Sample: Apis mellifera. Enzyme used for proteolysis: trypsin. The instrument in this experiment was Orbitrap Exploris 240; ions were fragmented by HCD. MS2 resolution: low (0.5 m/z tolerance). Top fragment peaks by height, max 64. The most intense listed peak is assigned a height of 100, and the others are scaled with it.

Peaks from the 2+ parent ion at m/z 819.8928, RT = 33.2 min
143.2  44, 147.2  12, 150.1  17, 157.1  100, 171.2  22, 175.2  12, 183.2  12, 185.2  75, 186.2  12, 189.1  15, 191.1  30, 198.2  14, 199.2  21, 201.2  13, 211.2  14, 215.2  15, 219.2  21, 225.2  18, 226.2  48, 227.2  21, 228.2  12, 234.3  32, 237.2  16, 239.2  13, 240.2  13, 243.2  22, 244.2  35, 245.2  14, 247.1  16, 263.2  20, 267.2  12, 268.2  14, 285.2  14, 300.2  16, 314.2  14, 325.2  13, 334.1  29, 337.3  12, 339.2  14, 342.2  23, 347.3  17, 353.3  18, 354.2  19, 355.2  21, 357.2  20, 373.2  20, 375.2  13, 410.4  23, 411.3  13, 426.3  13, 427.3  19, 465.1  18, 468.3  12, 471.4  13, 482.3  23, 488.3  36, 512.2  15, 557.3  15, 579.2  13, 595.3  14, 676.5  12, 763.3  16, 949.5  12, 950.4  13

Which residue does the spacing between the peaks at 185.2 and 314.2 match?
The match is glutamate (E): gap 129.0, residue mass 129.0.

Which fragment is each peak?
157.1 [a2], 185.2 [b2], 488.3 [y4], 410.4 [b4-H2O], 373.2 [y3-H2O], 263.2 [y2], 150.1 [y1], 557.3 [b5], 314.2 [b3]

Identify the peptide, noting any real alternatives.
ALENEIQSHEPQLM [0.99]

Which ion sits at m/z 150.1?
The ion observed at m/z 150.1 is y1. It represents the last residue (M), charge 1+.